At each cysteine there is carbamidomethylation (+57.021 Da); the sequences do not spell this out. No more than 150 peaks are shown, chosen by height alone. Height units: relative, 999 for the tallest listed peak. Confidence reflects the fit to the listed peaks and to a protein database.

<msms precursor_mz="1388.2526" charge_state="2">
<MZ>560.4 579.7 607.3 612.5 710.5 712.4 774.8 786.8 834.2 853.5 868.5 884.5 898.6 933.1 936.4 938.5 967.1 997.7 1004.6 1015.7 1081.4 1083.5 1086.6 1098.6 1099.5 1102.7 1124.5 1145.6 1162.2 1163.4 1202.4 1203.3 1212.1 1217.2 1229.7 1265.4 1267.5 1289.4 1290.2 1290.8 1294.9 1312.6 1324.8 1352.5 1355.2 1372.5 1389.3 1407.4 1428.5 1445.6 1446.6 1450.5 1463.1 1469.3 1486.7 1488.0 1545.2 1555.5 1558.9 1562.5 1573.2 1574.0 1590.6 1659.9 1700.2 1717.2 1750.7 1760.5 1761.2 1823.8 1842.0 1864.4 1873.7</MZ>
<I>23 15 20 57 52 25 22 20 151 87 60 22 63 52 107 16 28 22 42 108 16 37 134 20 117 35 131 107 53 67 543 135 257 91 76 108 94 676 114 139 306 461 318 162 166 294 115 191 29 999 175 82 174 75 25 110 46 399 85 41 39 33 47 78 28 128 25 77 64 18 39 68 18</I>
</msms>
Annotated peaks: 834.2: y8; 1099.5: b10-17; 1145.6: y11; 1202.4: y12; 1203.3: y12 M+1; 1217.2: b11; 1289.4: y13; 1312.6: b12-18; 1428.5: y15-17; 1445.6: y15; 1446.6: y15 M+1; 1486.7: b14; 1555.5: b15-18; 1558.9: y16; 1823.8: b18-17
Proposed peptide: LTPNISEFLTTIGVSGPLTASM[+15.9949]IAVAR
Posterior probability: 0.90
Mods: oxidation on M22
Calculated mass: 2774.4888 Da
Mass error: +0.7 ppm
Intensity explained: 45%
Cleavages seen: 6 of 26
Precursor neutral mass: 2774.491 Da
Residues whose order the peaks leave open: L1-T11, G13-V14, P17-T19, A20-R27

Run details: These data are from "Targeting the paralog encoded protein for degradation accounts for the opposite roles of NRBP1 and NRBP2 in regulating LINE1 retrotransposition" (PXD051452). The sample is from Homo sapiens. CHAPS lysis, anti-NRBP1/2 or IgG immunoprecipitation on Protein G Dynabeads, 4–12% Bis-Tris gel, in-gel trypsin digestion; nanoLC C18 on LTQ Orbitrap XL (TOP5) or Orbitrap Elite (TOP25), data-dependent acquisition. Sample details: strain: MCF-7; material: cells; extract: immunoprecipitate, in-gel trypsin digest. The enzyme used for digestion was trypsin. Fragment m/z values are accurate only to about 0.5.